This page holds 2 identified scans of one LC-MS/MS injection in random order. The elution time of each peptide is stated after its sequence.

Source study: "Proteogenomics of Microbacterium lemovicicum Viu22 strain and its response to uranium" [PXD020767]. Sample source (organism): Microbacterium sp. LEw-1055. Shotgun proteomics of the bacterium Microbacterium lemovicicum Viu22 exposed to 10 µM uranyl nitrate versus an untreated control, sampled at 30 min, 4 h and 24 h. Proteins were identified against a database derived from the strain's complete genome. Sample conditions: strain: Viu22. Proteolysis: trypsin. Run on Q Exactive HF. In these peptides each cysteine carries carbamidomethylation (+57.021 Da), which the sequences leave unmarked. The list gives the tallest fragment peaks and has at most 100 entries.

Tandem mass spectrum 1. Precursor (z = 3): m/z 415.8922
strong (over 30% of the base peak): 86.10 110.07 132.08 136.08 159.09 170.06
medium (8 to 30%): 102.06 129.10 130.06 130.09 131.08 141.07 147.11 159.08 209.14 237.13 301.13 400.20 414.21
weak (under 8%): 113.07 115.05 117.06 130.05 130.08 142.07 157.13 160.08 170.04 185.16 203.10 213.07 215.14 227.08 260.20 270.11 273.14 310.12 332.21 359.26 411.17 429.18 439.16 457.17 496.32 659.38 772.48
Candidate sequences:
1) WGTEIYHVLK (prob. 0.99)
Fragment matches: imm(L/I) (86.10); imm(E) (102.06); imm(H) (110.07); y1-H2O (129.10); y1-NH3 (130.09); int(GT-CO) (131.08); imm(Y) (136.08); int(GT-H2O) (141.07); y1 (147.11); int(GT) (159.08); imm(W) (159.09); int(HV-CO) (209.14); int(HV) (237.13); y2 (260.20); int(YH-CO) (273.14); int(YH) (301.13); y3 (359.26); int(YHV) (400.20); int(IYH) (414.21); y4 (496.32); y5 (659.38)
Eluted at 61.1 min

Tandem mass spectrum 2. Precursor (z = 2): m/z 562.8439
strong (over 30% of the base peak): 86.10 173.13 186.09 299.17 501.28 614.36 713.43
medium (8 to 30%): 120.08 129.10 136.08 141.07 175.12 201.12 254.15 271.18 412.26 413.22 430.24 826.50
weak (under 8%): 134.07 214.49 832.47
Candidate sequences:
1) GGALLVIAPTGR (prob. 0.99)
Fragment matches: imm(L/I) (86.10); y1 (175.12); b3 (186.09); a4 (271.18); b4 (299.17); b5 (412.26); y4-NH3 (413.22); y4 (430.24); y5 (501.28); y6 (614.36); y7 (713.43)
Eluted at 64.5 min